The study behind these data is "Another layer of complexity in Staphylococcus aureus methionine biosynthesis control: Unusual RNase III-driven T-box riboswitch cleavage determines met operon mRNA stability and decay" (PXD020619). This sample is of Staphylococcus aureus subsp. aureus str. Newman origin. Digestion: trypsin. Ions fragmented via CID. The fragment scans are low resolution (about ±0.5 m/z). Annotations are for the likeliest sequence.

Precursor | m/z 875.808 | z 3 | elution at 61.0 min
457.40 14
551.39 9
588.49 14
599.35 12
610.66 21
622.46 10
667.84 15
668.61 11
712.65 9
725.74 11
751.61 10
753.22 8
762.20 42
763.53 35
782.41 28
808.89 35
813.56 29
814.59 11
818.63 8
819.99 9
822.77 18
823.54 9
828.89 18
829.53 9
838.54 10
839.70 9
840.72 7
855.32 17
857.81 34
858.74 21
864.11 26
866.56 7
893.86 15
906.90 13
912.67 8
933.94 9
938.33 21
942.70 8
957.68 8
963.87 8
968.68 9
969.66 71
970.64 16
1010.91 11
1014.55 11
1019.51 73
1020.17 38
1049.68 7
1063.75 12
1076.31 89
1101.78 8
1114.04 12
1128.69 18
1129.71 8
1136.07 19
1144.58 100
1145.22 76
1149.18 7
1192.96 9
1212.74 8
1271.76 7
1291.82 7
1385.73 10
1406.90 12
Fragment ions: 599.35: y6; 712.65: y7; 813.56: y8; 912.67: y9; 969.66: y10; 610.66: y12²⁺; 667.84: y13²⁺; 725.74: y14²⁺; 782.41: y15²⁺; 838.54: y16²⁺; 938.33: y18²⁺; 1019.51: y19²⁺; 1076.31: y20²⁺; 1144.58: y21²⁺; 763.53: y21³⁺; 1212.74: y22²⁺; 808.89: y22³⁺; 588.49: b5; 751.61: b6; 1063.75: b9; 1291.82: b11; 1406.90: b12; 857.81: b15²⁺; 957.68: b17²⁺; 1049.68: b19²⁺; 1114.04: b20²⁺; 1149.18: b21²⁺; 1192.96: b22²⁺; 814.59: y8+i; 970.64: y10+i
Peptide matches:
1) SNK[Label:13C(6)15N(2)]HIYAQIIDDNK[Label:13C(6)15N(2)]GVTLAQASSK[Label:13C(6)15N(2)] - 99%
Molecular formula: C94[13C]18H185N27[15N]6O38; Theoretical neutral mass: 2624.3984 Da; Intensity explained: 58%; Source protein: Large ribosomal subunit protein uL18 (rplR, A6QJ76); Position in protein: 36-59; Species: Staphylococcus aureus; Measured neutral mass: 2624.402 Da